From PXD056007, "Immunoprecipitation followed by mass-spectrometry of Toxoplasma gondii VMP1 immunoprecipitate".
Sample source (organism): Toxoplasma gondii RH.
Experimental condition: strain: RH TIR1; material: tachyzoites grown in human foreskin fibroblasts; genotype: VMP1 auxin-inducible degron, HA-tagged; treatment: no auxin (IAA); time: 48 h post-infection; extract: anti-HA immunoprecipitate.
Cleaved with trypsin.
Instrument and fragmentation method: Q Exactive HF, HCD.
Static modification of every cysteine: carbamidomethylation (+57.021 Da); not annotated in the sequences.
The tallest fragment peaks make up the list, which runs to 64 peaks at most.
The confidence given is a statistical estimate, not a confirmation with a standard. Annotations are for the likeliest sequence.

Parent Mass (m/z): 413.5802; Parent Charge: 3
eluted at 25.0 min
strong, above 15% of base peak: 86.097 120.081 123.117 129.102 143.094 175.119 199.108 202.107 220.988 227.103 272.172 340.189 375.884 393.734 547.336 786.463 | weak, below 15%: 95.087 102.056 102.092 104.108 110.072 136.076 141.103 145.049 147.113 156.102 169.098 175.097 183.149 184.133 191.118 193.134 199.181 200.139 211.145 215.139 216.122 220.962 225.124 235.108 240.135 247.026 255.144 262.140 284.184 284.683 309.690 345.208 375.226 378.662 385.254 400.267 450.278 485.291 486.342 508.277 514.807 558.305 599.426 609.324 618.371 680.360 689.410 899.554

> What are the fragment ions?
[(175.12, "y1 +R"), (272.17, "y2 +P"), (400.27, "y3 +K"), (547.34, "y4 +F"), (618.37, "y5 +A"), (309.69, "y5(2+)"), (689.41, "y6 +A"), (345.21, "y6(2+)"), (786.46, "y7 +P"), (393.73, "y7(2+)"), (899.55, "y8 +L"), (450.28, "y8(2+)"), (375.88, "y10(3+) +PE"), (211.15, "b2 +IP"), (340.19, "b3 +E"), (255.14, "y2-17"), (193.13, "b2-18"), (183.15, "a2"), (141.10, "int. PA-28"), (169.10, "int. PA"), (199.11, "int. PE-28"), (227.10, "int. PE"), (240.14, "int. PAA"), (508.28, "int. PELPA"), (86.10, "Imm-L/I"), (102.06, "Imm-E"), (120.08, "Imm-F")]

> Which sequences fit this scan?
IPELPAAFKPR
Probability: 0.99